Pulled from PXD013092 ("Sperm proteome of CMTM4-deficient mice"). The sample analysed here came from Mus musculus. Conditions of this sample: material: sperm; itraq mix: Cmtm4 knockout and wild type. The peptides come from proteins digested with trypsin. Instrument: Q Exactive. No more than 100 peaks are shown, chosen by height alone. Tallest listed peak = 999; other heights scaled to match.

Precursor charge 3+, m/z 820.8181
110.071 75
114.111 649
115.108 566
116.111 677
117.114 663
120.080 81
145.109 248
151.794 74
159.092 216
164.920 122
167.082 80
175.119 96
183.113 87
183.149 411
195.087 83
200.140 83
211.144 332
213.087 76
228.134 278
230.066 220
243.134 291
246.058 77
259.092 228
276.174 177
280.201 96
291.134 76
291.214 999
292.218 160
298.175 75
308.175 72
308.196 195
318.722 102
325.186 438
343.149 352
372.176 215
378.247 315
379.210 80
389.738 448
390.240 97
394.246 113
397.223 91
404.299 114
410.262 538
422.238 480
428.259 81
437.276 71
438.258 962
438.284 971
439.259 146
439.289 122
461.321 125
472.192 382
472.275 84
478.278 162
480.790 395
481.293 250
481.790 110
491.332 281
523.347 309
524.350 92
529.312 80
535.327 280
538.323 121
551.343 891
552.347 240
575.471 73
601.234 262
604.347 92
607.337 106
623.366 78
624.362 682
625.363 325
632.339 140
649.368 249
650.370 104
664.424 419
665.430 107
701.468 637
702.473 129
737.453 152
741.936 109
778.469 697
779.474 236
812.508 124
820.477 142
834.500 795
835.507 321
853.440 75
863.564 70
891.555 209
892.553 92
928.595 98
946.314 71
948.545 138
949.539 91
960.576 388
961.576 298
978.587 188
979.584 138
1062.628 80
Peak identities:
- 291.214: y1+ +K(itraq4)
- 438.284: y2+ +F
- 624.362: y3+ +W
- 737.453: y4+ +L
- 834.500: y5+ +P
- 948.545: y6+ +N
- 741.936: y11++
- 438.258: b3+ +(itraq4)-VGH
- 551.343: b4+ +I
- 276.174: b4++
- 664.424: b5+ +L
- 778.469: b6+ +N
- 389.738: b6++
- 891.555: b7+ +L
- 978.587: b8+ +S
- 538.323: b9++ +P
- 607.337: y3-NH3+
- 437.276: b7-H2O++
- 960.576: b8-H2O+
- 480.790: b8-H2O++
- 529.312: b9-H2O++
- 410.262: a3+
- 523.347: a4+
- 863.564: a7+
- 183.149: int. PL-CO
- 195.087: int. GH
- 200.140: int. LN-CO
- 211.144: int. PL
- 228.134: int. LN
- 298.175: int. LSP
- 308.196: int. PPL
- 325.186: int. PLN
- 397.223: int. PLW
- 422.238: int. PPLN
- 478.278: int. HILN
- 535.327: int. PPLNL
- 649.368: int. PPLNLN
- 110.071: imm H
- 120.080: imm F
- 159.092: imm W
- 145.109: cleaved tag
- 114.111: reporter
- 115.108: reporter
- 116.111: reporter
- 117.114: reporter
- 292.218: y1+ isotope
- 390.240: b6++ isotope
- 439.259: b3+ isotope
- 439.289: y2+ isotope
- 481.293: b8-H2O++ isotope
- 481.790: b8-H2O++ 2nd isotope
- 524.350: a4+ isotope
- 552.347: b4+ isotope
- 625.363: y3+ isotope
- 650.370: int. PPLNLN isotope
- 665.430: b5+ isotope
- 779.474: b6+ isotope
- 835.507: y5+ isotope
- 892.553: b7+ isotope
- 961.576: b8-H2O+ isotope
- 979.584: b8+ isotope
Possible peptides:
1) (itraq4)-VGHILNLSPPLNLNPLWFK(itraq4), confident, 99%
Theoretical neutral mass: 2459.4297 Da
Error: +1.1 ppm
Matched intensity: 76%
Backbone bonds with an ion: 13 of 18
Precursor neutral mass: 2459.432 Da